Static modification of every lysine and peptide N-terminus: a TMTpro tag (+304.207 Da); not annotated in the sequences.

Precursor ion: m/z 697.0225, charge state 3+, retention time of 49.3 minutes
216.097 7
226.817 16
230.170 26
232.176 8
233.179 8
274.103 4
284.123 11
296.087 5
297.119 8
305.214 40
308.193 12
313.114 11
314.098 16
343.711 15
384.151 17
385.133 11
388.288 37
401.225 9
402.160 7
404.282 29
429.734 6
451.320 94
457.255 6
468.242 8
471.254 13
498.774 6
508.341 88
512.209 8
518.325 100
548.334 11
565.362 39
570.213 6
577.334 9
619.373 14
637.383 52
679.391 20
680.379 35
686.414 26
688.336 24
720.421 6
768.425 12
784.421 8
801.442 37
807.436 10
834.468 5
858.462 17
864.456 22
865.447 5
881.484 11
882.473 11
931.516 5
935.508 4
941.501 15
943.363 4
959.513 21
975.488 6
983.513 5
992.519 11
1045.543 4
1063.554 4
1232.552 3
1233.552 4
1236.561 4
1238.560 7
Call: VNPADGTM(+15.99)TNMEGK
P(correct): 99%
Modified residues: oxidation on M8; Precursor mass error: -1.0 ppm; Share of listed intensity explained: 56%; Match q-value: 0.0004; Protein: 5'-nucleotidase (Bd3551, Q6MHJ1); Position in protein: 259-272; Organism: Bdellovibrio bacteriovorus
Explained peaks:
* 518.33 = b2
* 451.32 = y1
* 508.34 = y2
* 637.38 = y3
* 305.21 = cleaved tag
* 801.44 = b5
* 404.28 = b1
* 686.41 = b4
* 864.46 = y5-H2O
* 959.51 = b7
* 858.46 = b6
* 941.50 = b7-H2O
* 619.37 = y3-H2O
* 768.43 = y4
* 284.12 = int(PAD)
* 882.47 = y5
* 784.42 = b5-NH3
* 216.10 = int(TN)
* 865.45 = y5-NH3
* 983.51 = y6
* 931.52 = a7
* 274.10 = int(DGT)

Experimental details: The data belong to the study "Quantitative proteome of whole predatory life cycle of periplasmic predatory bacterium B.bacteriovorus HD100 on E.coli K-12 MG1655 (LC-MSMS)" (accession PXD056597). Source species: Bdellovibrio bacteriovorus HD100. The sample: strain: HD100 and K-12 MG1655; material: cell pellet; genotype: wild type; medium: Ca/HEPES buffer. The digestion used trypsin. Acquired on Orbitrap Fusion Lumos.